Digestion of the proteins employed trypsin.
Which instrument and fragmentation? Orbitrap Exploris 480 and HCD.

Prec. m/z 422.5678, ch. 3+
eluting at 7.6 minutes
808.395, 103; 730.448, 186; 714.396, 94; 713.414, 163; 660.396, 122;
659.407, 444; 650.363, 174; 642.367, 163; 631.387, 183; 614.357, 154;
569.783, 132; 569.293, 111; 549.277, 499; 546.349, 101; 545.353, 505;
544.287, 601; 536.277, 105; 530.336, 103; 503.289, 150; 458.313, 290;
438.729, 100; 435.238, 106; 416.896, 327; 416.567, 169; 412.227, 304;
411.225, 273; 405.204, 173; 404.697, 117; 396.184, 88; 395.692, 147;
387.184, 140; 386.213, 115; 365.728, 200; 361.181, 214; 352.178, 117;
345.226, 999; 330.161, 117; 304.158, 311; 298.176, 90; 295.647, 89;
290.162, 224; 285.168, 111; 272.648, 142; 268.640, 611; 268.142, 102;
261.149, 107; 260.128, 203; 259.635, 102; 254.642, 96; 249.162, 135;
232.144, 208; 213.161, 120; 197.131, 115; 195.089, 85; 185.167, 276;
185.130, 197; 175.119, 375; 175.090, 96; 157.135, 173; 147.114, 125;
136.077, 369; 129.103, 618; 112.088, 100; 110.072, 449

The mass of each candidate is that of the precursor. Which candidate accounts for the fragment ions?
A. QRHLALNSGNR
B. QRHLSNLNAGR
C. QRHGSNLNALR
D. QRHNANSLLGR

Answer D: QRHNANSLLGR.

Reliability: near certain, 99%
Ion assignments: y1 175.119; y2 232.144; y3 345.226; y4 458.313; y5 545.353; b2 285.168; b4 536.277; b4(2+) 268.640; b5(2+) 304.158; b6(2+) 361.181; b7 808.395; b7(2+) 404.697; y6-NH3 642.367; b2-NH3 268.142; b3-NH3 405.204; b4-H2O(2+) 259.635; b4-NH3(2+) 260.128; b5-NH3(2+) 295.647; b6-H2O(2+) 352.178; b7-H2O(2+) 395.692; b7-NH3(2+) 396.184; parent-H2O(3+) 416.567; parent-NH3(3+) 416.896; imm. H 110.072; imm. R-NH3 112.088